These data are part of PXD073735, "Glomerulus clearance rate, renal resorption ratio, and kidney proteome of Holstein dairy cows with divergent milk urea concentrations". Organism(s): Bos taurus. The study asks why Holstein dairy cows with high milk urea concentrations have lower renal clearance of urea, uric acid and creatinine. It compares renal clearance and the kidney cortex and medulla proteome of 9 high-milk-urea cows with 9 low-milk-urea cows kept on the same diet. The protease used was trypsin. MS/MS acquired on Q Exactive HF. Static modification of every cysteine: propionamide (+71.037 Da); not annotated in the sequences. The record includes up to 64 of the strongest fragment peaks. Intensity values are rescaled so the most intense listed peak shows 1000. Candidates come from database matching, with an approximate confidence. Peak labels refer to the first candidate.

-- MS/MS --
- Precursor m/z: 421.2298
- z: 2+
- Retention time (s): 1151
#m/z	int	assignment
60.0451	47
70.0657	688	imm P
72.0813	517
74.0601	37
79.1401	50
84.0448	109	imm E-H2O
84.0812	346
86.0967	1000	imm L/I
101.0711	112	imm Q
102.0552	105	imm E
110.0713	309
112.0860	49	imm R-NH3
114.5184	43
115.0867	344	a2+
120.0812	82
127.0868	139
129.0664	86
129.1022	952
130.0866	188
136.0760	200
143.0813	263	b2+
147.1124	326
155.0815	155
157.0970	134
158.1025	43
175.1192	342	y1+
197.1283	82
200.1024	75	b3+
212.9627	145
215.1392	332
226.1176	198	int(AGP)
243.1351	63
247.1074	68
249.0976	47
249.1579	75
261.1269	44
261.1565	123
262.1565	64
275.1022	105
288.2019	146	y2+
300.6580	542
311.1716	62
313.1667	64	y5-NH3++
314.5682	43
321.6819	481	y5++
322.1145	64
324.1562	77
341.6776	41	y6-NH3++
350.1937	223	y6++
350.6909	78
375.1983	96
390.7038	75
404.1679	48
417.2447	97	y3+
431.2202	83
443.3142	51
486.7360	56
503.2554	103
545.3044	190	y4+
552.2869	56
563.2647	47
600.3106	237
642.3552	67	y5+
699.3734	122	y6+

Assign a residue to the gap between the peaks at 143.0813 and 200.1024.
The distance between the peaks is 57.0211, which fits the residue mass of glycine (G), 57.0215.

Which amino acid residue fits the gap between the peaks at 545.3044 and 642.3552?
Gap: 97.0508 | Match: proline (P) | Residue mass: 97.0528

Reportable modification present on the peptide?
No reportable modification.

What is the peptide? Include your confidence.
{"AAGPQEIR": "99%"}

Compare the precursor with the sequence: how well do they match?
The theoretical m/z is 421.2300, which gives an error of -0.4 ppm.

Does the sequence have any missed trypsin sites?
No missed cleavages.

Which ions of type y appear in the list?
y1, y2, y3, y4, y5 and y6.

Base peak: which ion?
m/z 86.0967 is labelled imm L/I, which refers to the immonium ion of leucine or isoleucine.